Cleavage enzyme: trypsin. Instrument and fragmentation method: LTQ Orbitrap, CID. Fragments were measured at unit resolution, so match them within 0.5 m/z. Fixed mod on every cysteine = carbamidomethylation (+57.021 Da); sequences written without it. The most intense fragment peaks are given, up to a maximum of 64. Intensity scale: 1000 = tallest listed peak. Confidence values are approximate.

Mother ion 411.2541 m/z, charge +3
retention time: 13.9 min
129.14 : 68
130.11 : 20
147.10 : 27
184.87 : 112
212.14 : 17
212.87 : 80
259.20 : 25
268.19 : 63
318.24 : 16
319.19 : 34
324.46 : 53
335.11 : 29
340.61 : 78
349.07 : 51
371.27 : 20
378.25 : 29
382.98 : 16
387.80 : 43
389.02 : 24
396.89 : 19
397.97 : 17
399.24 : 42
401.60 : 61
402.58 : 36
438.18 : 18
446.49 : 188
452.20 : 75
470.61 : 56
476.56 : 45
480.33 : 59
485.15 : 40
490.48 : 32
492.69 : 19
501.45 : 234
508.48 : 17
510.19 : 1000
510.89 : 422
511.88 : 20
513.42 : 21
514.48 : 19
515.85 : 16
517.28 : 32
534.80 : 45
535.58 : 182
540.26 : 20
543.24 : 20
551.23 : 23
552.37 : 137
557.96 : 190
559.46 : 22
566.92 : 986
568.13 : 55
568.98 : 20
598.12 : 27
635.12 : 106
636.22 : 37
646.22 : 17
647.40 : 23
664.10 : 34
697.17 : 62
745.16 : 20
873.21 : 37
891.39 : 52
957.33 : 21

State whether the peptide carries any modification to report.
No, none to report.

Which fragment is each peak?
y5 = 664.10; y7 = 891.39; y7^2 = 446.49; y8^2 = 510.19; y9^2 = 566.92; b2 = 212.87; b6 = 697.17; b6^2 = 349.07; b8 = 957.33; a2 = 184.87; y8-H2O^2 or y8-NH3^2 = 501.45; y9-H2O^2 or y9-NH3^2 = 557.96

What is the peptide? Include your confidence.
VLKVQEPYKK (very high, 99%)